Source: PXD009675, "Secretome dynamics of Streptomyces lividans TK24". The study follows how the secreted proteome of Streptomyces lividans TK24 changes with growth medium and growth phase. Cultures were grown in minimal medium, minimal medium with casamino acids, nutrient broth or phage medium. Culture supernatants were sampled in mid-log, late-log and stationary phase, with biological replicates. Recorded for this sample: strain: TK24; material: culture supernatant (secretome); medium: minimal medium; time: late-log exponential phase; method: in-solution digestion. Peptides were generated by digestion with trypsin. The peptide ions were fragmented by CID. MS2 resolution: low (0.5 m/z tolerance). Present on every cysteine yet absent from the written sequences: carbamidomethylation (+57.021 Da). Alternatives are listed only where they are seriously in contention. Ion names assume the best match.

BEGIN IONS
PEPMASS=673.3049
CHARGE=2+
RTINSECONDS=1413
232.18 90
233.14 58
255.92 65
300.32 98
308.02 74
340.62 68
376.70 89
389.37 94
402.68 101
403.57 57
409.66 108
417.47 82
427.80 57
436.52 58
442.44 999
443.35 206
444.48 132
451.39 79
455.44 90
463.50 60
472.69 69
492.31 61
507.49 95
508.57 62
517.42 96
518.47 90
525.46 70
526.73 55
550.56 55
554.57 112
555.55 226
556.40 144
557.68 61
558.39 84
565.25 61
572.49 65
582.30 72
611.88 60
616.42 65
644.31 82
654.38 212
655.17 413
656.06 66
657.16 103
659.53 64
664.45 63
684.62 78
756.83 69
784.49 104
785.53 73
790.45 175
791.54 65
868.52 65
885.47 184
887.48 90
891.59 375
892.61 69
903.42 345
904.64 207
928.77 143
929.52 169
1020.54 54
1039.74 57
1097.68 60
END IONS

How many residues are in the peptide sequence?
It has 13 residues.

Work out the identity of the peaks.
891.59 (y_9), 790.45 (y_8), 556.40 (b_5), 554.57 (y_11-H2O++), 517.42 (y_5), 232.18 (y_2), 455.44 (b_4), 892.61 (y_9 iso1), 791.54 (y_8 iso1), 664.45 (precursor-H2O++), 1020.54 (y_10-H2O)

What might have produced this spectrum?
#1 GYSFTDGTDGLGR (0.99)

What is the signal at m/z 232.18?
You are looking at y_2 at m/z 232.18, which corresponds to the last 2 residues (GR), charge 1+.